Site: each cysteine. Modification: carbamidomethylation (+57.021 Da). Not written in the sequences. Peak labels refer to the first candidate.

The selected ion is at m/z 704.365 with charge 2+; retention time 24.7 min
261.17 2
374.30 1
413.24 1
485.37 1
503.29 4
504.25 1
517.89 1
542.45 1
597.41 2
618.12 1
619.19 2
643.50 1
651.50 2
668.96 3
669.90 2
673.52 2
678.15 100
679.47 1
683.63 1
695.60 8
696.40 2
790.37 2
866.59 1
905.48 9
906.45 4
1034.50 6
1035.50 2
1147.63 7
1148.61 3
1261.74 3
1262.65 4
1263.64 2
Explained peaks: 261.17 y2 +NK, 374.30 y3 +L, 503.29 y4 +E, 905.48 b9, 1034.50 b10 +E, 1147.63 b11 +L, 1261.74 b12 +N, 695.60 precursor-H2O²⁺, 504.25 y4 13C, 906.45 b9 13C, 1035.50 b10 13C, 1148.61 b11 13C
Match: RGGLSATFDELNK
Reliability: 0.99
Modified residues: none; Theoretical neutral mass: 1406.7154 Da; Backbone bonds with an ion: 4 of 12; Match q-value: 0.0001

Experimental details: The sample material stems from Eubacterium limosum. Sample details: strain: ATCC 8486; material: cells; medium: defined medium with 50 mM proline betaine; treatment: growth substrate proline betaine. The proteins underwent trypsin digestion. Measurements were performed with Orbitrap Fusion as the instrument. Fragment m/z values are accurate only to about 0.5.